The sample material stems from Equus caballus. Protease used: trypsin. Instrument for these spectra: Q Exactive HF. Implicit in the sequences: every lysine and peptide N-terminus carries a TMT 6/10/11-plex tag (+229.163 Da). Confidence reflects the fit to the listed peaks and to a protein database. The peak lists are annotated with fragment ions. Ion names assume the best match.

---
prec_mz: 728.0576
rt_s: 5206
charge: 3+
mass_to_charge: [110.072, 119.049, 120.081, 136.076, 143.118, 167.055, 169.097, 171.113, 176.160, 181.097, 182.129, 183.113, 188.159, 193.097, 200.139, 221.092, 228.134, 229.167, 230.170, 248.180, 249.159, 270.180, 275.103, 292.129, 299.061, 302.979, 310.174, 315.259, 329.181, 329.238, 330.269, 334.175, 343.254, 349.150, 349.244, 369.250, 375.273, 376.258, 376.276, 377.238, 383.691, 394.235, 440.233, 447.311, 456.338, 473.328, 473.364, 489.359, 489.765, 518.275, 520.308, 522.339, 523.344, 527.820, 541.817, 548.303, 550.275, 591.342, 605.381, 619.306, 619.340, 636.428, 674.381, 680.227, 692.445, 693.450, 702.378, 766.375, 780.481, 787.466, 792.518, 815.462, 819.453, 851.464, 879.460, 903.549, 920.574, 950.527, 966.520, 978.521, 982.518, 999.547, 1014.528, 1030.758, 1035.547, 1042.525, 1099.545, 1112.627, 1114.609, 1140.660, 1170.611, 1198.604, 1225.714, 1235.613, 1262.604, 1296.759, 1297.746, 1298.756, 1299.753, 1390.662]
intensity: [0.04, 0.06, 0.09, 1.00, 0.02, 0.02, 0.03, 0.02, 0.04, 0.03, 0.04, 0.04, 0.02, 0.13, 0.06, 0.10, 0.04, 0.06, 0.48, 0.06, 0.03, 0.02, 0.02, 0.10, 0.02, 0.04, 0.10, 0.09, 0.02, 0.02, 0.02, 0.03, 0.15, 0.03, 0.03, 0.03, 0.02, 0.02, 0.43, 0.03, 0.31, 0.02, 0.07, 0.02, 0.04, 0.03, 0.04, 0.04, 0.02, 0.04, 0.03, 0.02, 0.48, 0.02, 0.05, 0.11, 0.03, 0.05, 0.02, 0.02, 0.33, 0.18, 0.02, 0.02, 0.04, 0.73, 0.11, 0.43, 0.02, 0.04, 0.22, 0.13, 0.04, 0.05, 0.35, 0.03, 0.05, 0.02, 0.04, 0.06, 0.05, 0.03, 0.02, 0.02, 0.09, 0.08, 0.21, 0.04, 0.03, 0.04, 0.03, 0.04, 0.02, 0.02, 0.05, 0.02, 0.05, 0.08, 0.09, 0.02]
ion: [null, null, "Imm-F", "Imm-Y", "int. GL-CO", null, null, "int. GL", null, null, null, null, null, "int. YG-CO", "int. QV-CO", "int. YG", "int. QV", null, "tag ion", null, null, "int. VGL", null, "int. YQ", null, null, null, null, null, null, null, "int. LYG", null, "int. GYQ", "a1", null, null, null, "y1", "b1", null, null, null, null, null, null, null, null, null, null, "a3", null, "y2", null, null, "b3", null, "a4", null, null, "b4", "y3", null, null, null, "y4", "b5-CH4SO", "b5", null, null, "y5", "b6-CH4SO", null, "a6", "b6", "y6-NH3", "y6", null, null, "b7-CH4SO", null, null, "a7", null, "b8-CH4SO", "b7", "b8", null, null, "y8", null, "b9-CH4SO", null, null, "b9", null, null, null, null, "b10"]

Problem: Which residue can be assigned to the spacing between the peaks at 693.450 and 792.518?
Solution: The peaks are 99.068 apart, matching valine (V) with residue mass 99.068.

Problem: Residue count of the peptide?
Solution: Residues: 15.

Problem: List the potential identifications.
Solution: FGNAM[Oxidation]LYGYQVGLFK
P(correct): 99%

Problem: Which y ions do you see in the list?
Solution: y1, y2, y3, y4, y5, y6 and y8.

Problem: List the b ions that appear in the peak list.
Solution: b1, b3, b4, b5, b6, b7, b8, b9 and b10.

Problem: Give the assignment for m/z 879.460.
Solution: The peak at m/z 879.460 comes from b6, that is, the first 6 residues (FGNAML), charge 1+.

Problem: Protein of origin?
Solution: Serine beta-lactamase-like protein LACTB, mitochondrial (TPM1, A0A5F5PL31), residues 417 to 431; the same sequence is also encoded elsewhere (other genes: 1).